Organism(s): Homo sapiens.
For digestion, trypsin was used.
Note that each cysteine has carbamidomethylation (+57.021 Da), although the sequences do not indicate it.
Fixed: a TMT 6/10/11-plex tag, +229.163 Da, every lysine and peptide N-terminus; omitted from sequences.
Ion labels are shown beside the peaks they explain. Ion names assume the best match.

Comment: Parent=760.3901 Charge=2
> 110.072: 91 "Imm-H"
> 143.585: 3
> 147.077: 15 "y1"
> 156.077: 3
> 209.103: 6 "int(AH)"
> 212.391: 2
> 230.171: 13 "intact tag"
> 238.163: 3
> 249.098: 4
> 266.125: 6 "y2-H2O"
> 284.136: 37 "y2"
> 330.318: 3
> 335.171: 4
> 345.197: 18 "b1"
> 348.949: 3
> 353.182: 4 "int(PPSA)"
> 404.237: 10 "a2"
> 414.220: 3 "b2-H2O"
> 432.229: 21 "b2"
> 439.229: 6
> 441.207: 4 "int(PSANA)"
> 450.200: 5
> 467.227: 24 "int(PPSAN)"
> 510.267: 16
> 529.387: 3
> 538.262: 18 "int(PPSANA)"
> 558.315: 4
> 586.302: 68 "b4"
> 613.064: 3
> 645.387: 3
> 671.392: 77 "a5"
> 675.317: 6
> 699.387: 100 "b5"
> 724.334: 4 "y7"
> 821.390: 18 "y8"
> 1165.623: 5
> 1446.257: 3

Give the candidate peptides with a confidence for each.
{"DSPGIPPSANAHQ": "99%"}

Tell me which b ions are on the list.
b1, b2, b4 and b5.

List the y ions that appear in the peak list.
y1, y2, y7 and y8.

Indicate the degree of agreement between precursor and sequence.
Expected m/z 760.3888; deviation +1.8 ppm.